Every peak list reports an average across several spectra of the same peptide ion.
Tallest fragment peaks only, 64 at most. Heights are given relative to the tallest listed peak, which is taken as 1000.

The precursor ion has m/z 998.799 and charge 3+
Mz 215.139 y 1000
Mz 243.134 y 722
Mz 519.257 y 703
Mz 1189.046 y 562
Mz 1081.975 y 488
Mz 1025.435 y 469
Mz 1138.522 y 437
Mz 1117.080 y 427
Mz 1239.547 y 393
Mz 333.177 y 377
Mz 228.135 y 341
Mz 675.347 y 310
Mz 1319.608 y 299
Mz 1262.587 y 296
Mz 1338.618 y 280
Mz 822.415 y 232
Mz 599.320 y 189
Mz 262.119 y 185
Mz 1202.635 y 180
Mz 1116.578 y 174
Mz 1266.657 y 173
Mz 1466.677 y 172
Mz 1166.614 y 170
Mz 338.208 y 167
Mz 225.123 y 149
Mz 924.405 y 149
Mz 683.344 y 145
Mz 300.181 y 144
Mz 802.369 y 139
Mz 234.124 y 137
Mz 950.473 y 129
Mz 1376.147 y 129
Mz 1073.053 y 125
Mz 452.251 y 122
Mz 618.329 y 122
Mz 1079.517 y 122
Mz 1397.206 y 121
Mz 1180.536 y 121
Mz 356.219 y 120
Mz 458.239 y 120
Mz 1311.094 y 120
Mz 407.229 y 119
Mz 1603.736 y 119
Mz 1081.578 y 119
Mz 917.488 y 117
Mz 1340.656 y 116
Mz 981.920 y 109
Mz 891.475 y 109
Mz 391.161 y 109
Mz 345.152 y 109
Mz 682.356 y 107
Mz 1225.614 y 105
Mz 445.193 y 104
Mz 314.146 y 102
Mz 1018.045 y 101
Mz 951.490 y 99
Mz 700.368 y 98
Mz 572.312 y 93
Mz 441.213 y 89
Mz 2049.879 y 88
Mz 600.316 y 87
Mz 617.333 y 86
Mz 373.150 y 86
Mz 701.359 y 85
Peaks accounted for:
  333.177 y3
  519.257 y4
  675.347 y6
  822.415 y7
  950.473 y8
  1079.517 y9
  1239.547 y10
  1338.618 y11
  1466.677 y12
  1603.736 y13
  802.369 y13(2+)
  924.405 y15(2+)
  981.920 y16(2+)
  2049.879 y17
  1025.435 y17(2+)
  1081.975 y18(2+)
  1138.522 y19(2+)
  1262.587 y21(2+)
  243.134 b2
  356.219 b3
  1189.046 b20(2+)
  1311.094 y22-H2O(2+)
  225.123 b2-H2O
  338.208 b3-H2O
  215.139 a2
  228.135 internal-QV
  373.150 internal-WGE
  445.193 internal-LSDE
  951.490 y8 isotope
Best hit: ELLN[Deamidated]FTLLSDEDHQVC[Carbamidomethyl]EQFGVWGEK
Confidence in the match: high, 99%
PTMs: deamidation on N4 and carbamidomethylation on C16; Formula: C133H196N32O45S; Theoretical neutral mass: 2993.3753 Da; Matched intensity: 64%; Bonds covered: 19 of 24; Protein match: Peroxiredoxin Bcp (bcp, P0AE52); Position in protein: 85-109; Taxon: Escherichia coli; Stretches of unproven order: E1-L2, F5-T6, E11-D12, G23-K25

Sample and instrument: organism=Escherichia coli. Fragmentation used: HCD.